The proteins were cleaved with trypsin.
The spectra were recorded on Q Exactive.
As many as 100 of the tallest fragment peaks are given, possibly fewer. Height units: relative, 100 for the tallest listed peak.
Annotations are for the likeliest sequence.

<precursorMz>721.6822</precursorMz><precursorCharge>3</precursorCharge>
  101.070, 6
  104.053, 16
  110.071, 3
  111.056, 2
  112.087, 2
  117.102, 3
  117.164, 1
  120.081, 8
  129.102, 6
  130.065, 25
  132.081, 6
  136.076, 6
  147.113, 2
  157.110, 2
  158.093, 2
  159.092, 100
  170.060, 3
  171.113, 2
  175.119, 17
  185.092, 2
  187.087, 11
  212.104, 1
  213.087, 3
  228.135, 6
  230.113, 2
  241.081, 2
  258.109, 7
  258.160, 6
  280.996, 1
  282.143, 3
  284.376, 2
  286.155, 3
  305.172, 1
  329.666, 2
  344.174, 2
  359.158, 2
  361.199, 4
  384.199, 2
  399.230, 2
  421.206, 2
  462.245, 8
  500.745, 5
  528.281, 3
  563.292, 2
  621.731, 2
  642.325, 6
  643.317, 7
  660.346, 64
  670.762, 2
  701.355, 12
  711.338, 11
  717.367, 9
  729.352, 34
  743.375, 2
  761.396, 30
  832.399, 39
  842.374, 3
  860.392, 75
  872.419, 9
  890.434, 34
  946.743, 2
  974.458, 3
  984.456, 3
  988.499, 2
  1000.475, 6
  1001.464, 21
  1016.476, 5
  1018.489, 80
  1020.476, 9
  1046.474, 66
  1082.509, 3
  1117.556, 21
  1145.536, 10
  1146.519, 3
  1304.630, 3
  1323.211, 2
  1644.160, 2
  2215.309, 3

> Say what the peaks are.
175.119	y1
361.199	y2
462.245	y3
563.292	y4
660.346	y5
761.396	y6
890.434	y7
1018.489	y8
1117.556	y9
399.230	b3
528.281	b4
642.325	b5
729.352	b6
860.392	b7
1046.474	b8
1145.536	b9
157.110	y1-H2O
158.093	y1-NH3
344.174	y2-NH3
643.317	y5-NH3
743.375	y6-H2O
872.419	y7-H2O
1000.475	y8-H2O
1001.464	y8-NH3
500.745	y8-H2O++
711.338	b6-H2O
842.374	b7-H2O
701.355	a6
832.399	a7
228.135	int(VQ)
230.113	int(QE-CO)
258.109	int(QE)
258.160	int(WV-CO)
286.155	int(WV)
359.158	int(QET)
101.070	immonium Q
104.053	immonium M
112.087	immonium R-NH3
159.092	immonium W

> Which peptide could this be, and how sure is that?
RLEENSMWVQETPTTWR
Estimated probability: 0.99

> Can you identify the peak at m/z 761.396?
The peak at m/z 761.396 is assigned to y6, which represents the last 6 residues (TPTTWR), charge 1+.

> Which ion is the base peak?
m/z 159.092 is immonium W: the immonium ion of tryptophan.